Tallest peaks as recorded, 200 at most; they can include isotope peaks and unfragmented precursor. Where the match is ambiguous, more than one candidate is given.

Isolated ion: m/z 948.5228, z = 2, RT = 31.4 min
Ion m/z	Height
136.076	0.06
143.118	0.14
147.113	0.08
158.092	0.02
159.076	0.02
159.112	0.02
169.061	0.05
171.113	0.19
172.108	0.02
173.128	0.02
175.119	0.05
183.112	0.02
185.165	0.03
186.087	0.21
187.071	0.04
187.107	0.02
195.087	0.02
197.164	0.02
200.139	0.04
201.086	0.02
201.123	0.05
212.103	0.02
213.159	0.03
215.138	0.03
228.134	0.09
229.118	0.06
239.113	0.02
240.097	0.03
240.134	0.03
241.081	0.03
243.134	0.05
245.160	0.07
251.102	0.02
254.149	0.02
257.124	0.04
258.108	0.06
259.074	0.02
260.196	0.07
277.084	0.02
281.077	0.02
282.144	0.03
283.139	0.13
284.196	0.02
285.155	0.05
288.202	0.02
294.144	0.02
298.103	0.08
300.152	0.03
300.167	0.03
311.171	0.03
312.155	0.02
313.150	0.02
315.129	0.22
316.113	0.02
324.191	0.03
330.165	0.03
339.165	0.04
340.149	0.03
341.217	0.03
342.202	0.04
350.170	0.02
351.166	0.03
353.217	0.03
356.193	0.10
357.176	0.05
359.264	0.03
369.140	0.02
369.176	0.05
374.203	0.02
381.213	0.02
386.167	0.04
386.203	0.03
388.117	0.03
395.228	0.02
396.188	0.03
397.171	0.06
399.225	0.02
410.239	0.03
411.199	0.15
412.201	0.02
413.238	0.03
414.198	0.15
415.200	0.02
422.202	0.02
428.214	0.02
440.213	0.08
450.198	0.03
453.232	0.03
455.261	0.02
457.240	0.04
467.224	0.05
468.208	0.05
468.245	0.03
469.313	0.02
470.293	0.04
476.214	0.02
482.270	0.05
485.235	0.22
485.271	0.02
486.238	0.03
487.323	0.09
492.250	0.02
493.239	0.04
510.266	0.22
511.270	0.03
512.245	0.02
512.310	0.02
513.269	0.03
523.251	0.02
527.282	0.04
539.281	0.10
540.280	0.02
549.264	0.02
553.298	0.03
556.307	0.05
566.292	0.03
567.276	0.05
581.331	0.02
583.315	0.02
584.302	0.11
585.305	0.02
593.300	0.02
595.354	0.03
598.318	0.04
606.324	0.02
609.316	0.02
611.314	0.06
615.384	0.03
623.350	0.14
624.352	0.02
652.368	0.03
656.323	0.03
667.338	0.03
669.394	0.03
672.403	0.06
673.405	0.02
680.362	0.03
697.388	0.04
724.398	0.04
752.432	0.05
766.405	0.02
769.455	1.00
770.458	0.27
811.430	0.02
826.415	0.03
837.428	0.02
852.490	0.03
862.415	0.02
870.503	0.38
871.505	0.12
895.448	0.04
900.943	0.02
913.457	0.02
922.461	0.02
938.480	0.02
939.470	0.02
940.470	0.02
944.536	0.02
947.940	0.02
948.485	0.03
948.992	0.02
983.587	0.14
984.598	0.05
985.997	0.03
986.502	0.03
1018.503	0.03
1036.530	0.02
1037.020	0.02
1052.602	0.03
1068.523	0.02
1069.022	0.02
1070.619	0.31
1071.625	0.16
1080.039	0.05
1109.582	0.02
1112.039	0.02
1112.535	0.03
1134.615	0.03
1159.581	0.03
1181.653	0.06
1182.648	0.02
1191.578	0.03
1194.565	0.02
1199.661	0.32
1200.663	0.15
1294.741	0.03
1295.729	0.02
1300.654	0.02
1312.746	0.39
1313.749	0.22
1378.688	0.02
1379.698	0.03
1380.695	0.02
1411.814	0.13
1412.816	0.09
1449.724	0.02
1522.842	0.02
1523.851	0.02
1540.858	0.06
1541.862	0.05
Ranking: {"AVGQEVLESLTPGQQVIK": 0.99}
Mods: none
Chemical formula: C83H142N22O28
Monoisotopic mass: 1895.0364 Da
Explained intensity: 71%
Cleavages seen: 16 of 17
Measured neutral mass: 1895.031 Da
Fragment assignments: a2 (143.118); y1 (147.113); GQ-CO internal (158.092); b2 (171.113); SL-CO internal (173.128); SL-H2O internal (183.112); VL-CO internal (185.165); GQ internal (186.087); a3 (200.139); SL internal (201.123); VL internal (213.159); LT internal (215.138); b3 (228.134); EV internal (229.118); QE-H2O internal (240.097); LE internal (243.134); QQ internal (257.124); QE internal (258.108); y2 (260.196); PGQ internal (283.139); VGQ internal (285.155); LES-H2O internal (312.155); GQE internal (315.129); EVL-H2O internal (324.191); LES internal (330.165); b4-NH3 (339.165); QVI internal (341.217); EVL internal (342.202); b4 (356.193); QEV internal (357.176); y3 (359.264); SLTP internal (399.225); PGQQ internal (411.199); PGQQ internal M+1 (412.201); VGQE internal (414.198); VGQE internal M+1 (415.200); a5 (457.240); b5-H2O (467.224); b5-NH3 (468.208); y4-H2O (469.313); y4-NH3 (470.293); b5 (485.235); b5 M+1 (486.238); y4 (487.323); PGQQV internal (510.266); PGQQV internal M+1 (511.270); a6 (556.307); b6-H2O (566.292); b6-NH3 (567.276); b6 (584.302); b6 M+1 (585.305); y5 (615.384); PGQQVI internal (623.350); PGQQVI internal M+1 (624.352); a7 (669.394); y6 (672.403); y6 M+1 (673.405); b7-NH3 (680.362); b7 (697.388); y7-NH3 (752.432); y7 (769.455); y7 M+1 (770.458); y8-H2O (852.490); y8 (870.503); y8 M+1 (871.505); b9-H2O (895.448); b9 (913.457); y9 (983.587); y9 M+1 (984.598); y10-H2O (1052.602); y10 (1070.619); y10 M+1 (1071.625); b11-H2O (1109.582); y11-H2O (1181.653); y11-H2O M+1 (1182.648); y11 (1199.661); y11 M+1 (1200.663); y12-H2O (1294.741); y12 (1312.746); y12 M+1 (1313.749); y13 (1411.814); y13 M+1 (1412.816); y14-H2O (1522.842); y14-H2O M+1 (1523.851); y14 (1540.858); y14 M+1 (1541.862)

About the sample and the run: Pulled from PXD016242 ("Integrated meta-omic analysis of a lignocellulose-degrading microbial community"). Sample details: organism: SEM1b microbial consortium (Ruminiclostridium thermocellum, Coprothermobacter proteolyticus, Methanothermobacter thermautotrophicus and others); material: cells from culture; medium: spruce cellulose medium; time: 18 h. The digesting enzyme was trypsin. Instrument: Q Exactive, HCD.